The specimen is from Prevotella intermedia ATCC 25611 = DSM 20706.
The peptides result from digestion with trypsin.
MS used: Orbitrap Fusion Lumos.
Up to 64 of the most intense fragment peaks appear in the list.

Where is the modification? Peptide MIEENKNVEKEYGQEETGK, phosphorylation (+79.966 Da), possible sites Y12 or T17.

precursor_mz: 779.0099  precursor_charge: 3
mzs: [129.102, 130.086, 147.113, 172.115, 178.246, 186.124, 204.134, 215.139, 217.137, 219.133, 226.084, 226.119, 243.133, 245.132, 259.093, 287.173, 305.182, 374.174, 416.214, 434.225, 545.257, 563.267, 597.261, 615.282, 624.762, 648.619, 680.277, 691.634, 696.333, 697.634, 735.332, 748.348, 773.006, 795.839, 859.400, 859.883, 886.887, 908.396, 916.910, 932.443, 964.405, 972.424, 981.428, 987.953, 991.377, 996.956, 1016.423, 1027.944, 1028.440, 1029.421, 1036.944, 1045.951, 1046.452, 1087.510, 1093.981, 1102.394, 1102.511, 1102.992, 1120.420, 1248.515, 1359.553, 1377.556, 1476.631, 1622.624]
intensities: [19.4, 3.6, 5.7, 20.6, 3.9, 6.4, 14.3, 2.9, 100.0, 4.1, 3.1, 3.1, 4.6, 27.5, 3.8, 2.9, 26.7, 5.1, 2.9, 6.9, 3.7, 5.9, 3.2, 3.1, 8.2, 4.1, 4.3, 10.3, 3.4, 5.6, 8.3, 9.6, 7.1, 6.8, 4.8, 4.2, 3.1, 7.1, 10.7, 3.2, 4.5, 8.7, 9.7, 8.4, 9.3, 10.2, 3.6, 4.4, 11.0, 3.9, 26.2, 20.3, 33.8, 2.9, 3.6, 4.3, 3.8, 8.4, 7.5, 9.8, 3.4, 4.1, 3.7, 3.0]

Evidence: y3 at 305.182, y4 at 434.225 and y7 at 748.348. Fits Y12. Does not fit T17. Answer: Y12 (MIEENKNVEKEY[+79.9663]GQEETGK).

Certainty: 99%
Labelled peaks:
| m/z | ion |
|---|---|
| 147.113 | y1 +K |
| 204.134 | y2 +G |
| 305.182 | y3 +T |
| 434.225 | y4 +E |
| 563.267 | y5 +E |
| 748.348 | y7 +GQ |
| 991.377 | y8 +Y[+79.9663] |
| 1120.420 | y9 +E |
| 1248.515 | y10 +K |
| 624.762 | y10²⁺ |
| 1377.556 | y11 +E |
| 1476.631 | y12 +V |
| 795.839 | y13²⁺ +N |
| 859.883 | y14²⁺ +K |
| 916.910 | y15²⁺ +N |
| 981.428 | y16²⁺ +E |
| 1045.951 | y17²⁺ +E |
| 697.634 | y17³⁺ |
| 735.332 | y18³⁺ +I |
| 245.132 | b2 +MI |
| 374.174 | b3 +E |
| 859.400 | b7 |
| 1087.510 | b9 +VE |
| 886.887 | b14²⁺ |
| 129.102 | y1-H2O |
| 130.086 | y1-NH3 |
| 186.124 | y2-H2O |
| 287.173 | y3-H2O |
| 416.214 | y4-H2O |
| 545.257 | y5-H2O |
| 1359.553 | y11-H2O |
| 680.277 | y11-H2O²⁺ |
| 908.396 | y15-NH3²⁺ |
| 972.424 | y16-H2O²⁺ |
| 1036.944 | y17-H2O²⁺ |
| 1093.981 | y18-NH3²⁺ |
| 217.137 | a2 |
| 773.006 | precursor-H2O³⁺ |
| 215.139 | internal IE-CO |
| 243.133 | internal IE |
| 259.093 | internal EE |
| 1046.452 | y17²⁺ 13C |